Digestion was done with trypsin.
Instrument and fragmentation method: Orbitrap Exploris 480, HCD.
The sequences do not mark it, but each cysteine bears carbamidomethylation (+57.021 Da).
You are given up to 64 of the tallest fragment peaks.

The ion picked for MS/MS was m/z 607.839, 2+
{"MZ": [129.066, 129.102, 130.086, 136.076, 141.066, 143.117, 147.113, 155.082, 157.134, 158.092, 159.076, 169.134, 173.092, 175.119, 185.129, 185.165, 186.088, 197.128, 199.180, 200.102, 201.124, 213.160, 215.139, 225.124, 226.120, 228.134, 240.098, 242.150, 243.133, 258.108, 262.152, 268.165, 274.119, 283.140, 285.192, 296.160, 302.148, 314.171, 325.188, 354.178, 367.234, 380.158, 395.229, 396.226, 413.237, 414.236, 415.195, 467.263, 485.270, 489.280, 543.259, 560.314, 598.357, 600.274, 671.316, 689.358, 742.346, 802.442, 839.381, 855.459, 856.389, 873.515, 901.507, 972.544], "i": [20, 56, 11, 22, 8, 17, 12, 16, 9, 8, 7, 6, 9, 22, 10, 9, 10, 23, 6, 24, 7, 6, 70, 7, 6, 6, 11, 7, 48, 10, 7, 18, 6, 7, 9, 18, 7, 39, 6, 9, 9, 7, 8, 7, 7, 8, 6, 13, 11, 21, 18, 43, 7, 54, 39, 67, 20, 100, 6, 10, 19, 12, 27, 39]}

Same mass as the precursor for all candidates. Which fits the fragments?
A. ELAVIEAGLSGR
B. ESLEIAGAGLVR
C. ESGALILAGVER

Option A.

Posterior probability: 99%
Marked peaks:
802.442	y8
215.139	a2
689.358	y7
243.133	b2
560.314	y6
972.544	y10
314.171	b3
901.507	y9
175.119	y1
489.280	y5
129.066	int AG
296.160	b3-18
240.098	int EAG-18
258.108	int EAG
185.129	int LA
157.134	int LA-28
185.165	int VI-28
158.092	y1-17
395.229	b4-18
302.148	y3-17
413.237	b4
201.124	int LS
242.150	int AGL
225.124	b2-18
213.160	int VI